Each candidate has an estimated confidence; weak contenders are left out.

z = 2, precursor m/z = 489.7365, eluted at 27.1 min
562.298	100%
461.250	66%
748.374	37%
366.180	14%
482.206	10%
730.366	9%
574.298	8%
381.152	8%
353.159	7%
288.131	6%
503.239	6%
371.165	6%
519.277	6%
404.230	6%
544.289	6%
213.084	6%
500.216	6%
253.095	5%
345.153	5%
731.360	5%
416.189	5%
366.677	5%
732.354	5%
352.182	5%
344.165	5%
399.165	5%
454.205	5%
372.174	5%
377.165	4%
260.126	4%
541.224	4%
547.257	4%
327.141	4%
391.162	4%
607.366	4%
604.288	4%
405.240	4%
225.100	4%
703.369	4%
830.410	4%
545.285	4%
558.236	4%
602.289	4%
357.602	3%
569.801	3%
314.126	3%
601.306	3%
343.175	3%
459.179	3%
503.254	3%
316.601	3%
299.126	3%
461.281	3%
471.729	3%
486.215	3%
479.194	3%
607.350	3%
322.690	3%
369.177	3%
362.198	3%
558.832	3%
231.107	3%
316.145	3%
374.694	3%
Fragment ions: y3 +WAK (404.230) | y4 +G (461.250) | y5 +T (562.298) | y6 +W (748.374) | y6++ (374.694) | y5-H2O (544.289) | y6-H2O (730.366) | y6-NH3 (731.360) | y6-NH3++ (366.180) | b2-H2O (213.084) | b3-H2O (399.165) | b4-H2O (500.216) | int WTG (345.153)
First choice: ETWTGWAK
Assignment confidence: firm, 99%
PTMs: none
Share of listed intensity explained: 55%
Backbone bonds with an ion: 4 of 7
Order not fixed by the main ion series: E1-T2, W6-K8

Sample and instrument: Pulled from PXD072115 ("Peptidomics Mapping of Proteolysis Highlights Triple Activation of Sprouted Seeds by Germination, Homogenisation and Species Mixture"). The study examines how germination, homogenisation of sprouts and co-incubation of homogenates from different species enhance proteolysis of seed proteins. Peptides released from chickpea, lentil, mung bean and broccoli were profiled in soaked seeds, sprouted seeds, and homogenised sprouts incubated alone or mixed with other species. The experiment used timsTOF Pro as its mass spectrometer.